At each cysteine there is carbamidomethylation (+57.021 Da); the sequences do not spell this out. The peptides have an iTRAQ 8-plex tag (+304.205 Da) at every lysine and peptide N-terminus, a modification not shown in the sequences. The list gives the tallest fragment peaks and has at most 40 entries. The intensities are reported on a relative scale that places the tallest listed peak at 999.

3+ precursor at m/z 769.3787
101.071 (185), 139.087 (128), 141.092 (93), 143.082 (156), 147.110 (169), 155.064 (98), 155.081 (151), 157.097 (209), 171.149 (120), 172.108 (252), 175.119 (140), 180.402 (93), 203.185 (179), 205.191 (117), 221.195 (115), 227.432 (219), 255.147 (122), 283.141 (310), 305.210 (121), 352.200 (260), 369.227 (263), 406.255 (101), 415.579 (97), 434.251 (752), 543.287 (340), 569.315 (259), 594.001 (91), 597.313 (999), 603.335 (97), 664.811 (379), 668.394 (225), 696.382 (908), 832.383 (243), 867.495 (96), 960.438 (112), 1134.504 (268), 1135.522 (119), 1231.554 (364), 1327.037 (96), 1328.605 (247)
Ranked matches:
1. EYVPGQPPSSQSSDSSPPR: high
Mods: only the fixed ones; Molecular formula: C91[13C]7H152N27[15N]O36; Monoisotopic mass: 2305.1129 Da; Error: +0.6 ppm; Matched intensity: 73%; Cleavages seen: 11 of 18; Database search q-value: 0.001; Protein: Bifunctional glutamate/proline--tRNA ligase (EPRS1, A0A452FIH7); Protein positions: 877-895; Taxon: Capra hircus
Fragment matches:
ion	m/z
y1 +R	175.119
y3 +PP	369.227
y5 +SS	543.287
y8 +SSD	832.383
y9 +Q	960.438
y11 +SS	1134.504
y12 +P	1231.554
y13 +P	1328.605
y13²⁺	664.811
b1 +E	434.251
b2 +Y	597.313
b3 +V	696.382
y2-NH3	255.147
y3-NH3	352.200
a1	406.255
a2	569.315
a3	668.394
internal PG	155.081
internal PGQ	283.141
imm(Q)	101.071
tag ion	305.210

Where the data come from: Sample: Capra hircus. Ovarian proteins extracted, trypsin digested, iTRAQ labelled and pooled; Easy-nLC 1200 C18 nano-LC (60 min gradient) coupled to Orbitrap Exploris 480, nano-ESI positive, data-dependent acquisition with HCD. Experimental condition: strain: Anhui white goat; material: ovary; itraq mix: prepubertal and pubertal ovaries. Proteins were digested with trypsin.